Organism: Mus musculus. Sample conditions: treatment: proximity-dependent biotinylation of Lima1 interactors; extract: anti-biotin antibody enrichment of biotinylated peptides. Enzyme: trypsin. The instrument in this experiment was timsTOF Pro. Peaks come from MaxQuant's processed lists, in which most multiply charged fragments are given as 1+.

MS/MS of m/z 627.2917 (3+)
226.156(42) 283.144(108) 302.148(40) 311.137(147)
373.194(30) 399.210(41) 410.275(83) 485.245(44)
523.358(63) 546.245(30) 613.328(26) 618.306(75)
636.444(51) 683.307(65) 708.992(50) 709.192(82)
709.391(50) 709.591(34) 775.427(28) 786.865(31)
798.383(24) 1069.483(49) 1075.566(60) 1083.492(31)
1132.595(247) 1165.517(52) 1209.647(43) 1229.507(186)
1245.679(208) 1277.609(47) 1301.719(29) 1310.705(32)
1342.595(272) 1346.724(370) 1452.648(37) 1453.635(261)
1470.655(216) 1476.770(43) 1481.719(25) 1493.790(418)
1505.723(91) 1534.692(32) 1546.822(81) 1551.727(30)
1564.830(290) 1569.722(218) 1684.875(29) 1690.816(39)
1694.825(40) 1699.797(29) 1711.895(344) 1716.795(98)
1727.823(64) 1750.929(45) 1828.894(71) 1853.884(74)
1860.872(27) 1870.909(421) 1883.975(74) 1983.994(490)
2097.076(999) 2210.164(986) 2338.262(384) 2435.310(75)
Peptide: YFVQLC[+57.0215]SAVEHM[+15.9949]HSR
Confidence: 50%
Competing matches: YFVQLC[+57.0215]SALDHM[+15.9949]HSR (40%)
More than one peptide fits the precursor and some of the fragments.
Measured neutral mass: 1878.853 Da
Fragment ions for the first candidate: y_11 at 1342.595 | y_12-NH3 at 1453.635 | y_13 at 1569.722 | y_12 at 1470.655 | y_10 at 1229.507 | b_2 at 311.137 | a_2 at 283.144 | y_14 at 1716.795 | y_13-CH4SO at 1505.723 | y_5 at 683.307 | y_10-CH4SO at 1165.517 | y_9 at 1069.483 | y_3 at 399.210 | y_12-H2O at 1452.648 | y_4 at 546.245 | y_13-H2O at 1551.727